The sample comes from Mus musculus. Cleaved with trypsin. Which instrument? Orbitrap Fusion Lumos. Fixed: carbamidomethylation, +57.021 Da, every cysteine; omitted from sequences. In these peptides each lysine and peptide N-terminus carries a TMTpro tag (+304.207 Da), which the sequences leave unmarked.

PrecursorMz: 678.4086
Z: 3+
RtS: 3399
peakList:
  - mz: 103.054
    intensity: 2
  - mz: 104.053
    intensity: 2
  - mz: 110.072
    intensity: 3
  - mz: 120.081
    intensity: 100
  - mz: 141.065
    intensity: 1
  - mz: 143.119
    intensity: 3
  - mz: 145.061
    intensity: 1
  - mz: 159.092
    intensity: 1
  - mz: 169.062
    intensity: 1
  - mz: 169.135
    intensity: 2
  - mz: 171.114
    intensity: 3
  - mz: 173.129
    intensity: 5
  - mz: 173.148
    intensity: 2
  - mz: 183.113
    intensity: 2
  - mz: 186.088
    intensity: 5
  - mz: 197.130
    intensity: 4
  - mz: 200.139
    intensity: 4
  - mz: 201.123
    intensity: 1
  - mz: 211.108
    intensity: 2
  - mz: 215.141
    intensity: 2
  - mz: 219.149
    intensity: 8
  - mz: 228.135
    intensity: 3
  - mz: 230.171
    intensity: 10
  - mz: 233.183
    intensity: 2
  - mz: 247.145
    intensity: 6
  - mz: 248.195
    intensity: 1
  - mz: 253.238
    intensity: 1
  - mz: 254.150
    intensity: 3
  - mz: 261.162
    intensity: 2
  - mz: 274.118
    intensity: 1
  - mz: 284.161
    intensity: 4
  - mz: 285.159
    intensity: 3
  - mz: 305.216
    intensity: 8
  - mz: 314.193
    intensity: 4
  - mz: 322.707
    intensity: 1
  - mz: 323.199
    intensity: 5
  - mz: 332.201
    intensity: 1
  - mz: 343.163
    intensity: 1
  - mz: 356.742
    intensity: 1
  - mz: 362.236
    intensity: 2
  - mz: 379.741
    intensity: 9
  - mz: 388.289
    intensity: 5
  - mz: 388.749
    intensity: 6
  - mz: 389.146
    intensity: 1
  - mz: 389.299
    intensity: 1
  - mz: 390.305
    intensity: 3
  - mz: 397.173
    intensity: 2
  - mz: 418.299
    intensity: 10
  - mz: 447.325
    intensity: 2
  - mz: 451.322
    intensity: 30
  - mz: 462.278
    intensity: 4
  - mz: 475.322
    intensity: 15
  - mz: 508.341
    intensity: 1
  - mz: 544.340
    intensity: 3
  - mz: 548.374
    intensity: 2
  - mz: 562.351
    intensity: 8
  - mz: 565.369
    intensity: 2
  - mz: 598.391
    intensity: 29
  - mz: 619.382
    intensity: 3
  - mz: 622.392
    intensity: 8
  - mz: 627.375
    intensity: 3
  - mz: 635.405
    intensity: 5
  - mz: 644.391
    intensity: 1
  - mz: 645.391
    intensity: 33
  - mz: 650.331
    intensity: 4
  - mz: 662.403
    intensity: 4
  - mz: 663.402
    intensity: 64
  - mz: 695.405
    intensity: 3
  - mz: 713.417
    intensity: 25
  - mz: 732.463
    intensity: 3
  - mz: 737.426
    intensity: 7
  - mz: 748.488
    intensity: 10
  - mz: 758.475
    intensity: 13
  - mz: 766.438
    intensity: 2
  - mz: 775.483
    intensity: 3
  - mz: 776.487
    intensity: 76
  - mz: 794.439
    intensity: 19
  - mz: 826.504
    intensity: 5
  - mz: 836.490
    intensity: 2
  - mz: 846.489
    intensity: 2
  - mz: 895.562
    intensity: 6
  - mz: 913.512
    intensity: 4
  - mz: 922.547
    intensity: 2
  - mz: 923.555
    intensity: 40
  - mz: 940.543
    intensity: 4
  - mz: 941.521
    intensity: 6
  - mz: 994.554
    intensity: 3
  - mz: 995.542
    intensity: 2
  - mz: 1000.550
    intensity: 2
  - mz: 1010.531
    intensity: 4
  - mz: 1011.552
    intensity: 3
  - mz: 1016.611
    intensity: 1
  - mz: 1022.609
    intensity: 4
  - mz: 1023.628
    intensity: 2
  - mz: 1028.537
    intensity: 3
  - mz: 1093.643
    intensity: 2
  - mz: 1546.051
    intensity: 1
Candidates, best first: {"LGSTIFVANLDFK": "99%"}
Mods: only the fixed ones; Monoisotopic mass: 2032.1854 Da; Precursor error: +9.1 ppm; Protein: Myelin expression factor 2 (Myef2, Q8C854); Residues: 222-234; Organism: Mus musculus; Residues whose order the peaks leave open: V7-A8
Interpreted peaks: immonium F (120.081), int VA-CO (143.119), int GS (145.061), int VA (171.114), int AN (186.088), int TI-H2O (197.130), int NL-CO (200.139), int TI (215.141), int FV-CO (219.149), int NL (228.135), int FV (247.145), int IF (261.162), int VAN (285.159), whole tag (305.216), int NLD (343.163), a1 (390.305), b1 (418.299), a2 (447.325), y1 (451.322), b2 (475.322), b3-H2O (544.340), b3 (562.351), y2 (598.391), a4 (635.405), b4-H2O (645.391), b4 (663.402), y3-H2O (695.405), y3 (713.417), a5 (748.488), b5-H2O (758.475), b5 (776.487), y4 (826.504), a6 (895.562), b6 (923.555), y5 (940.543), y6-NH3 (994.554)